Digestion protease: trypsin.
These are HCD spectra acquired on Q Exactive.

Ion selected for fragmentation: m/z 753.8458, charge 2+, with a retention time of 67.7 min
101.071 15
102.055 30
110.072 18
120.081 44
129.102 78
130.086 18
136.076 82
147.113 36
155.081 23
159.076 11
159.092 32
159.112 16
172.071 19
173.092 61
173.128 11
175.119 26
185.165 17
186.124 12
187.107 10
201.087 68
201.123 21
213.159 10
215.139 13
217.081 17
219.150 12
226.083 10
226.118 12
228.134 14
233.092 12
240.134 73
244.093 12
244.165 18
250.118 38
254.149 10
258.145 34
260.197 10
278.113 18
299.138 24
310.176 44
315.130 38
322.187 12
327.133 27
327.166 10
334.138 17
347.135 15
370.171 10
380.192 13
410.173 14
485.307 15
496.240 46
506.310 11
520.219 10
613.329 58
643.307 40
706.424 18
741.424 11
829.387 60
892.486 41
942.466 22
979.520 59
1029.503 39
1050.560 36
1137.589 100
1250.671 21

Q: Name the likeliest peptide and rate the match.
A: AENYSIWFGEYK
Confidence: 0.99
Other candidates: none

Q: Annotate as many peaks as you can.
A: 102.06 (Imm-E), 120.08 (Imm-F), 129.10 (y1-H2O), 130.09 (y1-NH3), 136.08 (Imm-Y), 147.11 (y1), 159.09 (Imm-W), 173.09 (a2), 201.09 (b2), 310.18 (y2), 315.13 (b3), 334.14 (int(FGE)), 496.24 (y4), 520.22 (int(WFGE)), 643.31 (y5), 829.39 (y6), 942.47 (y7), 1029.50 (y8)